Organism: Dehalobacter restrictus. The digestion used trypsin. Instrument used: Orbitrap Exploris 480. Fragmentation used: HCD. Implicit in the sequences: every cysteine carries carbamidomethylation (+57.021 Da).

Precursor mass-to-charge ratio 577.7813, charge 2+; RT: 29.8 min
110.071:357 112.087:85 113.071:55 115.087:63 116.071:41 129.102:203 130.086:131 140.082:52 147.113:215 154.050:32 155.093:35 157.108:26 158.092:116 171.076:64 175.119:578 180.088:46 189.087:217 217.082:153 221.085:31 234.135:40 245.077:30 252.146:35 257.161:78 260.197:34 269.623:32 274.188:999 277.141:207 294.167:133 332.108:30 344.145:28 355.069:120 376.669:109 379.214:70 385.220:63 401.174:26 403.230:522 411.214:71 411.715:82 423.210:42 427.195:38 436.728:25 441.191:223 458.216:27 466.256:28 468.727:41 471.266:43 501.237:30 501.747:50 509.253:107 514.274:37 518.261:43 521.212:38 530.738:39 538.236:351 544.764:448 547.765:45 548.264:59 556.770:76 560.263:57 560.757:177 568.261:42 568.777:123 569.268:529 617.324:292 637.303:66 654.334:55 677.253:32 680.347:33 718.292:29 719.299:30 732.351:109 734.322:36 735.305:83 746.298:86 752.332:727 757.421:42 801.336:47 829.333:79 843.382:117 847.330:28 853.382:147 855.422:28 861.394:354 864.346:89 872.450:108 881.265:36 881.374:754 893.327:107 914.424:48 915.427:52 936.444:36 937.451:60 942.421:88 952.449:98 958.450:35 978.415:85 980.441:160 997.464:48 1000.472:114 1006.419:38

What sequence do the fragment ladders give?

With m/z 577.7813 and charge 2+, the precursor has a neutral mass of 1153.548 Da.

The y-ion series, read from the C-terminus, with a start of 19.018 (water plus a proton):
y1 175.119: +156.101 = R
y2 274.188: +99.069 = V
y3 403.230: +129.042 = E
y4 518.261: +115.031 = D
y5 617.324: +99.063 = V
y6 732.351: +115.027 = D
y7 861.394: +129.043 = E
Going from the last y ion to the whole peptide (MH+): 293.16 = a gap, perhaps H + R

Start at 1.007 (a proton) and follow the b series from the N-terminus:
b2 294.167: +293.160 = a gap, perhaps H + R
b3 423.210: +129.043 = E
b4 538.236: +115.026 = D
b5 637.303: +99.067 = V
b6 752.332: +115.029 = D
b7 881.374: +129.042 = E
b8 980.441: +99.067 = V
Interval from the last b ion to the full peptide (MH+ less H2O): 156.10 = R

From these steps alone: {293.160}EDVDEVR.

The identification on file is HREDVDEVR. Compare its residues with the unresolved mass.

The gap of 293.160 is HR, calculated 293.160.
The peptide's calculated mass is 1153.548 Da.

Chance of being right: 99%
Marked peaks: 175.119 [y1], 274.188 [y2], 403.230 [y3], 518.261 [y4], 617.324 [y5], 732.351 [y6], 861.394 [y7], 509.253 [y8^2], 294.167 [b2], 423.210 [b3], 538.236 [b4], 269.623 [b4^2], 637.303 [b5], 752.332 [b6], 376.669 [b6^2], 881.374 [b7], 441.191 [b7^2], 980.441 [b8], 157.108 [y1-H2O], 158.092 [y1-NH3], 257.161 [y2-NH3], 385.220 [y3-H2O], 843.382 [y7-H2O], 1000.472 [y8-NH3], 277.141 [b2-NH3], 521.212 [b4-NH3], 734.322 [b6-H2O], 735.305 [b6-NH3], 864.346 [b7-NH3], 853.382 [a7], 952.449 [a8], 568.777 [parent-H2O^2], 569.268 [parent-NH3^2], 217.082 [internal ED-CO], 245.077 [internal ED], 344.145 [internal EDV], 110.071 [immonium H], 112.087 [immonium R-NH3]